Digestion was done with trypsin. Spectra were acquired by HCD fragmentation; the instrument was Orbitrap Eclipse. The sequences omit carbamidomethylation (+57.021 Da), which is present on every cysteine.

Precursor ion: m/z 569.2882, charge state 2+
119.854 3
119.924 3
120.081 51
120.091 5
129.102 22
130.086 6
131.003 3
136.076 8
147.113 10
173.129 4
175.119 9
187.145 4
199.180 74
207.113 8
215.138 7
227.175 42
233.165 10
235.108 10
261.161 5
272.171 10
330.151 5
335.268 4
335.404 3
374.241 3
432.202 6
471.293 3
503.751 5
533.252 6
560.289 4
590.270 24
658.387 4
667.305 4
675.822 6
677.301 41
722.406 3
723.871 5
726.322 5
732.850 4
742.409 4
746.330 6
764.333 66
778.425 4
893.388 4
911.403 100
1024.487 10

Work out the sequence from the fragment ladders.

Precursor m/z 569.2882, charge 2+, neutral mass 1136.562 Da.

In the y series, reading runs from the C-terminus and begins at water plus a proton (19.018):
y1 175.119: +156.101 = R
y2 272.171: +97.052 = P
y3 432.202: +160.031 = C(+57.02)
y4 533.252: +101.050 = T
y5 590.270: +57.018 = G
y6 677.301: +87.031 = S
y7 764.333: +87.032 = S
y8 911.403: +147.070 = F
y9 1024.487: +113.084 = L/I
MH+ exceeds the last y ion by 113.08, corresponding to L/I

From the N-terminus, the b series, with one proton (1.007) as its origin:
b2 227.175: +226.168 = a gap consistent with L/I + L/I
b3 374.241: +147.066 = F

Matched peptide: LLFSSGTCPR. Calculated mass: 1136.565 Da. The mass differences alone cannot distinguish L from I.

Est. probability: 99%
Fragment annotation: 175.119 is y1, 272.171 is y2, 432.202 is y3, 533.252 is y4, 590.270 is y5, 677.301 is y6, 764.333 is y7, 911.403 is y8, 1024.487 is y9, 227.175 is b2, 374.241 is b3, 330.151 is y6-H2O++, 746.330 is y7-H2O, 893.388 is y8-H2O, 199.180 is a2, 560.289 is prec-H2O++, 207.113 is internal FS-CO, 233.165 is internal LF-CO, 235.108 is internal FS, 261.161 is internal LF, 120.081 is F immonium